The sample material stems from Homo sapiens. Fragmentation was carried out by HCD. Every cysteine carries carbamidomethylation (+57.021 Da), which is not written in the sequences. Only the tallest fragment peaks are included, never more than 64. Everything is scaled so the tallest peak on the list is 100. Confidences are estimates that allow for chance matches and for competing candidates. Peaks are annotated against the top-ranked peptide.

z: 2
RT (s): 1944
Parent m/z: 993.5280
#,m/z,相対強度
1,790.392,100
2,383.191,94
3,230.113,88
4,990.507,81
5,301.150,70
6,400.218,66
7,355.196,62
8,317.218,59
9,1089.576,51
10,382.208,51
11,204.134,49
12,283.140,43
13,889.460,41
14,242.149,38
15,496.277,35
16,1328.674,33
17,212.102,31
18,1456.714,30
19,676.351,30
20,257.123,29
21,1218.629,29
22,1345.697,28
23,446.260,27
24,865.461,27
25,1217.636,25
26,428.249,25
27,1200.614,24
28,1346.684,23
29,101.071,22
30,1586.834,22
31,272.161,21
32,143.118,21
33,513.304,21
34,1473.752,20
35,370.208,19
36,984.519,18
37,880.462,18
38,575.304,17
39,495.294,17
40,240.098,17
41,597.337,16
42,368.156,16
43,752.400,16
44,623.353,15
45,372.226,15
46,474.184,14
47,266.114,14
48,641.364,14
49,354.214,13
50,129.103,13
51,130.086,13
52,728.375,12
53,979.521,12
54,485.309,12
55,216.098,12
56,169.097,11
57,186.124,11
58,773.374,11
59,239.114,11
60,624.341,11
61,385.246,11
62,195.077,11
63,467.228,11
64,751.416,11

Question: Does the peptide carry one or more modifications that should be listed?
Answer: None.

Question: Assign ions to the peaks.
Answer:
a1+: 101.071
y2-H2O+: 186.124
y2+: 204.134
b2-H2O+: 212.102
internal NT: 216.098
b2+: 230.113
internal LQ: 242.149
internal QQ: 257.123
internal TAV: 272.161
b3-H2O+: 283.140
b3+: 301.150
y3+: 317.218
internal LQQ: 370.208
a4+: 372.226
b4-H2O+: 382.208
b4-NH3+: 383.191
internal TAVL: 385.246
b4+: 400.218
y4-H2O+: 428.249
y4+: 446.260
internal NTEE: 474.184
a5+: 485.309
b5-H2O+: 495.294
b5-NH3+: 496.277
b5+: 513.304
y5+: 575.304
b6-H2O+: 623.353
b6+: 641.364
y6+: 676.351
y13-H2O++: 728.375
y7+: 790.392
y8+: 889.460
b9-NH3+: 979.521
prec-H2O++: 984.519
y9+: 990.507
y10+: 1089.576
y11-NH3+: 1200.614
y11+: 1217.636
y11+ isotope: 1218.629
y12-NH3+: 1328.674
y12+: 1345.697
y13-NH3+: 1456.714
y13+: 1473.752
y14+: 1586.834

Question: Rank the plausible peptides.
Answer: QTAVLQQQVTVNTEELKG (high)

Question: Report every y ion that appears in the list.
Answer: y2, y3, y4, y5, y6, y7, y8, y9, y10, y11, y12, y13 and y14.

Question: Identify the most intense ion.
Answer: The signal at m/z 790.392 corresponds to y7+, namely the last 7 residues (NTEELKG), charge 1+.